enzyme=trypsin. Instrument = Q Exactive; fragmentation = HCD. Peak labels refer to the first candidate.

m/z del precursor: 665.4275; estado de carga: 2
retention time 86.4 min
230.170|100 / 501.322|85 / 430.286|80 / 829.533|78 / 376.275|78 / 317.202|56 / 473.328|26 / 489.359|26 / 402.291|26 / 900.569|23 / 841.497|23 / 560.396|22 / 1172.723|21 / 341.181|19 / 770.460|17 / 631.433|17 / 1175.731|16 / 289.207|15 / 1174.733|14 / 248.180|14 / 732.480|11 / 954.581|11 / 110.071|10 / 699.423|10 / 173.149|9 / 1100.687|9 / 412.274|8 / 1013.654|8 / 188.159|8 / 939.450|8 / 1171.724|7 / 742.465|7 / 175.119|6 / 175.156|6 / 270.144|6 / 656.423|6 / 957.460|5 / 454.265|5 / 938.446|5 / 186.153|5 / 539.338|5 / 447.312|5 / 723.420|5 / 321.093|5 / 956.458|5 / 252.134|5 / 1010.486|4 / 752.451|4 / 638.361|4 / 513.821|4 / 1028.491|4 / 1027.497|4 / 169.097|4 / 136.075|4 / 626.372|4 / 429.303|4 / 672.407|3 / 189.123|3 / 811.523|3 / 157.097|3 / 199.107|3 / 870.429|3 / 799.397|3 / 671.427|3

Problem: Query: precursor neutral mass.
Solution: 1328.840 Da, where the mass equals 2 times (m/z − 1.00728).

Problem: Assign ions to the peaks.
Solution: internal-AP = 169.097, internal-PT = 199.107, tag ion = 230.170, internal-APT-H2O = 252.134, internal-APT = 270.144, a1 = 289.207, b1 = 317.202, internal-APTA = 341.181, y1 = 376.275, a2 = 402.291, b2-H2O = 412.274, b2 = 430.286, internal-PTAAI = 454.265, a3 = 473.328, y2 = 489.359, b3 = 501.322, y3 = 560.396, y4 = 631.433, parent-H2O++ = 656.423, a5 = 671.427, b5 = 699.423, y5 = 732.480, a6 = 742.465, b6-H2O = 752.451, b6 = 770.460, y6-H2O = 811.523, y6 = 829.533, b7 = 841.497, y7 = 900.569, b8 = 954.581, y8 = 1013.654

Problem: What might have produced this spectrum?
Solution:
1. (tmt)-SLAPTAAIK(tmt)	very high